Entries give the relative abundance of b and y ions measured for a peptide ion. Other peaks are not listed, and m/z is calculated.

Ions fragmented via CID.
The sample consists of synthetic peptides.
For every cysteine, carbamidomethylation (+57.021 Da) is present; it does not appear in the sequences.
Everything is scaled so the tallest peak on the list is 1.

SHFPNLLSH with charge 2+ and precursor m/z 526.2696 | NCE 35
(680.373,1.00) <y(6)>
(827.441,0.91) <y(7)>
(372.167,0.80) <b(3)>
(225.098,0.69) <b(2)>
(809.430,0.20) <b(7)>
(896.462,0.14) <b(8)>
(482.754,0.11) <y(8) 2+>
(243.109,0.09) <y(2)>
(156.077,0.05) <y(1)>
(696.346,0.05) <b(6)>
(356.193,0.04) <y(3)>
(469.219,0.03) <b(4)>
(469.277,0.03) <y(4)>
(583.262,0.03) <b(5)>
(583.320,0.03) <y(5)>
(414.224,0.02) <y(7) 2+>
(448.735,0.01) <b(8) 2+>
(235.113,0.01) <b(4) 2+>
(235.142,0.01) <y(4) 2+>
(292.135,0.01) <b(5) 2+>
(292.164,0.01) <y(5) 2+>

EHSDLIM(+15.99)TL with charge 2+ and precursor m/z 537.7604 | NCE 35
(842.371,1.00) <b(7)>
(695.336,0.97) <b(6)>
(472.213,0.79) <b(8) 2+>
(380.185,0.64) <y(3)>
(233.150,0.57) <y(2)>
(943.419,0.21) <b(8)>
(582.252,0.17) <b(5)>
(493.269,0.16) <y(4)>
(421.689,0.14) <b(7) 2+>
(267.109,0.04) <b(2)>
(469.168,0.02) <b(4)>
(808.412,0.02) <y(7)>
(354.141,0.02) <b(3)>
(606.353,0.02) <y(5)>
(721.380,0.01) <y(6)>
(945.471,0.01) <y(8)>
(235.088,0.01) <b(4) 2+>
(348.172,0.01) <b(6) 2+>
(291.630,0.01) <b(5) 2+>

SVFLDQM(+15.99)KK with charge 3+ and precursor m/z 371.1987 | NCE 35
(463.244,1.00) <y(7) 2+>
(187.108,0.09) <b(2)>
(389.710,0.02) <y(6) 2+>
(512.778,0.01) <y(8) 2+>
(334.176,0.01) <b(3)>
(275.655,0.01) <y(4) 2+>
(333.168,0.01) <y(5) 2+>
(550.302,0.01) <y(4)>
(147.113,0.01) <y(1)>
(665.329,0.01) <y(5)>
(447.260,0.01) <b(4)>
(562.287,0.01) <b(5)>
(483.242,0.01) <b(8) 2+>
(422.243,0.01) <y(3)>

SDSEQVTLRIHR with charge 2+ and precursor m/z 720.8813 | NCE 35
(619.852,1.00) <y(10) 2+>
(511.815,0.14) <y(8) 2+>
(1266.644,0.14) <b(11)>
(677.365,0.04) <y(11) 2+>
(1129.585,0.03) <b(10)>
(425.262,0.02) <y(3)>
(1016.501,0.02) <b(9)>
(694.447,0.02) <y(5)>
(312.178,0.02) <y(2)>
(633.826,0.01) <b(11) 2+>
(646.268,0.01) <b(6)>
(1238.696,0.01) <y(10)>
(581.363,0.01) <y(4)>
(576.336,0.01) <y(9) 2+>
(447.785,0.01) <y(7) 2+>
(547.199,0.01) <b(5)>
(795.495,0.01) <y(6)>
(290.098,0.01) <b(3)>
(565.296,0.01) <b(10) 2+>
(894.563,0.01) <y(7)>
(419.141,0.01) <b(4)>
(398.251,0.01) <y(6) 2+>
(1022.622,0.01) <y(8)>
(860.400,0.01) <b(8)>
(747.316,0.01) <b(7)>
(508.754,0.01) <b(9) 2+>
(1151.664,0.01) <y(9)>
(203.066,0.01) <b(2)>

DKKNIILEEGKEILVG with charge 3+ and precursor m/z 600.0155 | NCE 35
(542.306,1.00) <b(9) 2+>
(755.927,0.36) <b(13) 2+>
(715.435,0.10) <y(7)>
(712.435,0.07) <b(6)>
(844.477,0.07) <y(8)>
(413.263,0.06) <b(7) 2+>
(356.721,0.06) <b(6) 2+>
(699.385,0.05) <b(12) 2+>
(973.520,0.05) <y(9)>
(570.817,0.04) <b(10) 2+>
(825.519,0.04) <b(7)>
(477.785,0.04) <b(8) 2+>
(175.108,0.03) <y(2)>
(634.864,0.03) <b(11) 2+>
(862.004,0.03) <b(15) 2+>
(1086.604,0.03) <y(10)>
(486.267,0.03) <b(4)>
(487.264,0.02) <y(9) 2+>
(954.562,0.02) <b(8)>
(777.959,0.02) <y(14) 2+>
(658.413,0.02) <y(6)>
(288.192,0.02) <y(3)>
(530.318,0.02) <y(5)>
(244.129,0.02) <b(2)>
(243.637,0.01) <b(4) 2+>
(358.221,0.01) <y(7) 2+>
(372.224,0.01) <b(3)>
(422.742,0.01) <y(8) 2+>
(300.179,0.01) <b(5) 2+>
(401.276,0.01) <y(4)>
(1083.604,0.01) <b(9)>
(329.710,0.01) <y(6) 2+>
(600.348,0.01) <y(11) 2+>
(599.351,0.01) <b(5)>
(186.616,0.01) <b(3) 2+>
(1140.626,0.01) <b(10)>
(1268.721,0.01) <b(11)>
(1199.688,0.01) <y(11)>
(1312.772,0.01) <y(12)>
(1510.848,0.01) <b(13)>
(1397.763,0.01) <b(12)>
(1426.815,0.01) <y(13)>

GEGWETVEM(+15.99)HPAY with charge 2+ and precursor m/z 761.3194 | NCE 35
(963.424,1.00) <y(8)>
(1092.467,0.72) <y(9)>
(862.376,0.42) <y(7)>
(670.782,0.31) <b(12) 2+>
(634.265,0.29) <y(5)>
(668.287,0.23) <y(11) 2+>
(1172.468,0.19) <b(10)>
(350.171,0.17) <y(3)>
(639.777,0.16) <y(10) 2+>
(559.215,0.14) <b(5)>
(430.172,0.12) <b(4)>
(487.230,0.11) <y(4)>
(660.262,0.10) <b(6)>
(244.093,0.08) <b(3)>
(888.373,0.08) <b(8)>
(635.264,0.07) <b(11) 2+>
(1035.409,0.07) <b(9)>
(1335.567,0.04) <y(11)>
(732.809,0.04) <y(12) 2+>
(546.737,0.02) <y(9) 2+>
(763.308,0.02) <y(6)>
(1278.546,0.02) <y(10)>
(586.737,0.01) <b(10) 2+>
(382.158,0.01) <y(6) 2+>
(253.118,0.01) <y(2)>
(1340.558,0.01) <b(12)>
(482.216,0.01) <y(8) 2+>
(1269.521,0.01) <b(11)>

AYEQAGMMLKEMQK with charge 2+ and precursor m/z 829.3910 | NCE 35
(1095.536,1.00) <y(9)>
(1166.573,0.55) <y(10)>
(712.341,0.44) <y(12) 2+>
(907.474,0.40) <y(7)>
(776.433,0.32) <y(6)>
(663.349,0.30) <y(5)>
(1252.570,0.27) <b(11)>
(535.254,0.27) <y(4)>
(647.819,0.26) <y(11) 2+>
(1383.611,0.21) <b(12)>
(1038.514,0.21) <y(8)>
(793.872,0.18) <y(13) 2+>
(1511.669,0.17) <b(13)>
(995.432,0.17) <b(9)>
(406.212,0.13) <y(3)>
(882.348,0.12) <b(8)>
(1294.632,0.11) <y(11)>
(751.308,0.10) <b(7)>
(563.246,0.09) <b(5)>
(492.209,0.06) <b(4)>
(1423.674,0.06) <y(12)>
(756.338,0.05) <b(13) 2+>
(364.150,0.05) <b(3)>
(620.267,0.04) <b(6)>
(275.171,0.04) <y(2)>
(1123.527,0.04) <b(10)>
(583.790,0.03) <y(10) 2+>
(626.789,0.03) <b(11) 2+>
(548.272,0.02) <y(9) 2+>
(235.108,0.01) <b(2)>
(692.309,0.01) <b(12) 2+>
(562.267,0.01) <b(10) 2+>
(454.241,0.01) <y(7) 2+>

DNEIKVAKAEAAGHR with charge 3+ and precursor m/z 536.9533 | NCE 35
(511.274,1.00) <y(5)>
(505.281,0.78) <y(10) 2+>
(569.328,0.59) <y(11) 2+>
(640.316,0.53) <y(6)>
(440.236,0.52) <y(4)>
(625.870,0.51) <y(12) 2+>
(711.353,0.51) <y(7)>
(359.120,0.37) <b(3)>
(369.199,0.34) <y(3)>
(690.391,0.27) <y(13) 2+>
(717.870,0.27) <b(14) 2+>
(485.272,0.25) <b(9) 2+>
(230.077,0.22) <b(2)>
(356.180,0.21) <y(7) 2+>
(420.228,0.20) <y(8) 2+>
(770.404,0.20) <b(7)>
(472.204,0.19) <b(4)>
(455.746,0.19) <y(9) 2+>
(699.367,0.16) <b(6)>
(175.119,0.15) <y(1)>
(898.499,0.12) <b(8)>
(585.312,0.11) <b(11) 2+>
(449.753,0.10) <b(8) 2+>
(312.178,0.08) <y(2)>
(600.299,0.07) <b(5)>
(549.793,0.07) <b(10) 2+>
(256.140,0.06) <y(5) 2+>
(185.103,0.06) <y(3) 2+>
(649.341,0.05) <b(13) 2+>
(910.485,0.05) <y(9)>
(620.830,0.05) <b(12) 2+>
(839.448,0.05) <y(8)>
(747.413,0.03) <y(14) 2+>
(1009.554,0.03) <y(10)>
(969.536,0.03) <b(9)>
(320.662,0.02) <y(6) 2+>
(385.706,0.02) <b(7) 2+>
(220.622,0.01) <y(4) 2+>
(1098.579,0.01) <b(10)>
(350.187,0.01) <b(6) 2+>
(1169.616,0.01) <b(11)>
(1297.675,0.01) <b(13)>
(1240.653,0.01) <b(12)>
(1137.649,0.01) <y(11)>
(1379.775,0.01) <y(13)>

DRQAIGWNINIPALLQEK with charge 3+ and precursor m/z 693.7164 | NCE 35
(641.337,1.00) <b(6)>
(641.339,1.00) <b(11) 2+>
(798.472,0.86) <y(7)>
(584.315,0.21) <b(5)>
(584.797,0.21) <b(10) 2+>
(399.740,0.18) <y(7) 2+>
(1025.599,0.16) <y(9)>
(527.775,0.15) <b(9) 2+>
(400.194,0.10) <b(3)>
(838.468,0.09) <b(15) 2+>
(471.231,0.07) <b(4)>
(471.233,0.07) <b(8) 2+>
(1281.670,0.07) <b(11)>
(911.556,0.06) <y(8)>
(941.459,0.05) <b(8)>
(748.417,0.05) <y(13) 2+>
(517.298,0.05) <y(4)>
(827.416,0.04) <b(7)>
(902.497,0.04) <b(16) 2+>
(630.382,0.04) <y(5)>
(404.214,0.04) <y(3)>
(781.926,0.03) <b(14) 2+>
(1054.543,0.03) <b(9)>
(1168.586,0.03) <b(10)>
(967.018,0.02) <b(17) 2+>
(456.282,0.02) <y(8) 2+>
(701.419,0.02) <y(6)>
(569.845,0.02) <y(10) 2+>
(414.212,0.02) <b(7) 2+>
(725.383,0.02) <b(13) 2+>
(1138.683,0.01) <y(10)>
(804.959,0.01) <y(14) 2+>
(1252.726,0.01) <y(11)>
(276.155,0.01) <y(2)>
(719.906,0.01) <y(12) 2+>
(840.478,0.01) <y(15) 2+>
(904.507,0.01) <y(16) 2+>
(272.135,0.01) <b(2)>
(982.557,0.01) <y(17) 2+>
(259.153,0.01) <y(4) 2+>
(351.213,0.01) <y(6) 2+>
(321.172,0.01) <b(6) 2+>
(1495.827,0.01) <y(13)>
(236.119,0.01) <b(4) 2+>

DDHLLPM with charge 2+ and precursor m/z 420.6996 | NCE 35
(594.288,1.00) <b(5)>
(247.111,0.82) <y(2)>
(346.174,0.14) <b(6) 2+>
(691.341,0.04) <b(6)>
(481.204,0.04) <b(4)>
(150.058,0.01) <y(1)>
(360.195,0.01) <y(3)>
(368.120,0.01) <b(3)>
(297.648,0.01) <b(5) 2+>
(610.338,0.01) <y(5)>
(305.673,0.01) <y(5) 2+>
(725.365,0.01) <y(6)>
(231.061,0.01) <b(2)>
(473.279,0.01) <y(4)>
(241.106,0.01) <b(4) 2+>

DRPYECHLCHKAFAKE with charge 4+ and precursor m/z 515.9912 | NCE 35
(467.557,1.00) <y(11) 3+>
(499.556,0.50) <b(11) 3+>
(661.294,0.48) <b(5)>
(494.261,0.46) <y(4)>
(565.298,0.45) <y(5)>
(479.695,0.41) <b(7) 2+>
(595.936,0.41) <b(14) 3+>
(684.782,0.30) <b(10) 2+>
(620.816,0.21) <y(10) 2+>
(597.276,0.20) <y(14) 3+>
(495.745,0.20) <y(8) 2+>
(347.193,0.19) <y(3)>
(347.200,0.19) <y(6) 2+>
(552.287,0.18) <y(9) 2+>
(893.401,0.17) <b(14) 2+>
(700.832,0.15) <y(11) 2+>
(821.325,0.13) <b(6)>
(616.253,0.13) <b(9) 2+>
(523.235,0.12) <b(12) 3+>
(414.213,0.11) <y(10) 3+>
(693.393,0.11) <y(6)>
(532.251,0.09) <b(4)>
(536.237,0.09) <b(8) 2+>
(276.155,0.08) <y(2)>
(415.730,0.06) <y(7) 2+>
(456.857,0.06) <b(10) 3+>
(857.883,0.06) <b(13) 2+>
(272.135,0.05) <b(2)>
(411.166,0.05) <b(6) 2+>
(411.171,0.05) <b(9) 3+>
(572.257,0.05) <b(13) 3+>
(331.151,0.05) <b(5) 2+>
(148.060,0.04) <y(1)>
(784.348,0.04) <b(12) 2+>
(958.384,0.03) <b(7)>
(748.830,0.03) <b(11) 2+>
(1071.468,0.03) <b(8)>
(830.452,0.02) <y(7)>
(765.353,0.02) <y(12) 2+>
(320.133,0.01) <b(7) 3+>
(277.489,0.01) <y(7) 3+>
(369.188,0.01) <b(3)>
(185.098,0.01) <b(3) 2+>
(368.527,0.01) <y(9) 3+>
(1231.498,0.01) <b(9)>
(990.483,0.01) <y(8)>
(283.153,0.01) <y(5) 2+>
(564.926,0.01) <y(13) 3+>
(895.411,0.01) <y(14) 2+>
(957.449,0.01) <b(15) 2+>
(638.635,0.01) <b(15) 3+>
(1103.567,0.01) <y(9)>
(510.571,0.01) <y(12) 3+>
(174.100,0.01) <y(3) 2+>
(973.462,0.01) <y(15) 2+>
(1368.557,0.01) <b(10)>
(1240.625,0.01) <y(10)>
(231.803,0.01) <y(6) 3+>